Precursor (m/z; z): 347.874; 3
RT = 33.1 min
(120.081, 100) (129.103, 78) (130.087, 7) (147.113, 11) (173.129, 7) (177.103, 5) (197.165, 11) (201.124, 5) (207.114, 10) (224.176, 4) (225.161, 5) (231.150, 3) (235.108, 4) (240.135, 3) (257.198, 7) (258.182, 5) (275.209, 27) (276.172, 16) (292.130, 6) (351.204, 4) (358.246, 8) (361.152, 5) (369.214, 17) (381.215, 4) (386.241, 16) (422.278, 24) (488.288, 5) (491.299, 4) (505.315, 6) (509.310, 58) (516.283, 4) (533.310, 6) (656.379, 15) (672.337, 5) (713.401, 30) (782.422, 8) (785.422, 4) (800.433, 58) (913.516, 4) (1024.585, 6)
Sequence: KLSGFSFKK 0.99
Calculated mass: 1040.6019 Da | Bond coverage: 8 of 8 | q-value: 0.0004 | Protein match: Myristoylated alanine-rich C-kinase substrate (MARCKS, P29966) | Location: 165-173 | Measured neutral mass: 1040.600 Da | Residues the ladder does not order: none
Interpreted peaks:
- 147.113: y1
- 275.209: y2
- 422.278: y3
- 509.310: y4
- 656.379: y5
- 713.401: y6
- 800.433: y7
- 913.516: y8
- 386.241: b4
- 533.310: b5
- 129.103: y1-H2O
- 130.087: y1-NH3
- 257.198: y2-H2O
- 258.182: y2-NH3
- 491.299: y4-H2O
- 782.422: y7-H2O
- 224.176: b2-H2O
- 225.161: b2-NH3
- 369.214: b4-NH3
- 516.283: b5-NH3
- 358.246: a4
- 505.315: a5
- 173.129: internal LS-CO
- 201.124: internal LS
- 207.114: internal FS-CO
- 235.108: internal FS
- 276.172: internal FK
- 292.130: internal SGF
- 120.081: imm F

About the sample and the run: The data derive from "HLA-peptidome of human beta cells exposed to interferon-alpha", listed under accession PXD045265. Material from Homo sapiens was analysed. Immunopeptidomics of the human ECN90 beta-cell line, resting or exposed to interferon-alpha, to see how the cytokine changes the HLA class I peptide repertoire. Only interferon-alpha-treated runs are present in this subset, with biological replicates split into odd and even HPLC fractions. Sample conditions: strain: ECN90 beta-cell line; material: pancreatic beta cells; treatment: interferon-alpha; fraction: even HPLC fractions pool. These peptides were analyzed without prior protease digestion. Run on Q Exactive HF.